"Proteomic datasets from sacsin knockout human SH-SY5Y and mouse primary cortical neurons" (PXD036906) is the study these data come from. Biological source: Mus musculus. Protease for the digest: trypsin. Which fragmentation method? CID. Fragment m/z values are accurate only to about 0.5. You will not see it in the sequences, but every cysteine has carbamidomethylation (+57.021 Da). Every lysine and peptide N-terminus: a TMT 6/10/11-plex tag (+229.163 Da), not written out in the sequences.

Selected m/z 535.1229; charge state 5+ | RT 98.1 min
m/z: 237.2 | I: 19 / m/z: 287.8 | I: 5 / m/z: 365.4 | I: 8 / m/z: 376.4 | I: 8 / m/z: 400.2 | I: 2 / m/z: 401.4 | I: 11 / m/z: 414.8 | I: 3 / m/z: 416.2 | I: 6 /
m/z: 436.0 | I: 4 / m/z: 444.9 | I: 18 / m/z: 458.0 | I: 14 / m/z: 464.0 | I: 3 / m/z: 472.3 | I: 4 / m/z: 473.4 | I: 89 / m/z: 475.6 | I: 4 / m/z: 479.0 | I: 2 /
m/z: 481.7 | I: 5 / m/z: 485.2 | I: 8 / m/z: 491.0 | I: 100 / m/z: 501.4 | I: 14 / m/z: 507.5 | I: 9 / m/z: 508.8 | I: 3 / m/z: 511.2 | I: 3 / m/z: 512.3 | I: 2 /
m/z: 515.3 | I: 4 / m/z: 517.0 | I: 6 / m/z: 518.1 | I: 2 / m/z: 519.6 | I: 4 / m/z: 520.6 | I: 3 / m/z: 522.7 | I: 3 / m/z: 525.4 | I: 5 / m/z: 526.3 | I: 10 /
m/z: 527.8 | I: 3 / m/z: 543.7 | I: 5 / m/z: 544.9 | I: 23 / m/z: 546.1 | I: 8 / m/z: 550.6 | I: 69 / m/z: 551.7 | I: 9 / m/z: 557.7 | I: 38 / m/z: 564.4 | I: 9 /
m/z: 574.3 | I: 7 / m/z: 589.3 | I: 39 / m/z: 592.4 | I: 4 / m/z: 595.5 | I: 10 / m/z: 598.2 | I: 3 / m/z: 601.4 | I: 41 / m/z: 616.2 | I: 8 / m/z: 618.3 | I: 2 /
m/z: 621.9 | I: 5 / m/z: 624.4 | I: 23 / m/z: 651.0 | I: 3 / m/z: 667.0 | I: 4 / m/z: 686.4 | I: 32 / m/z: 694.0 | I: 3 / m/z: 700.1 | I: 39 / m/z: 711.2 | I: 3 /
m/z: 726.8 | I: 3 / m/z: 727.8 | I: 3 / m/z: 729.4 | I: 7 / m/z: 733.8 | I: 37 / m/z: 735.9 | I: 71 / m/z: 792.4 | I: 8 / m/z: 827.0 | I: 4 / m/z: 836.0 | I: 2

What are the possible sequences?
{"AKNEILDEVISLSQVTPK": "99%"}

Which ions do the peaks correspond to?
* 237.2 = y2++
* 376.4 = y1+
* 401.4 = y5++
* 444.9 = y6++
* 473.4 = y2+
* 501.4 = y7++
* 544.9 = y8++
* 564.4 = b6++
* 574.3 = y3+
* 601.4 = y9++
* 651.0 = y10++
* 686.4 = b8++
* 735.9 = b9++

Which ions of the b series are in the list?
b6, b8 and b9.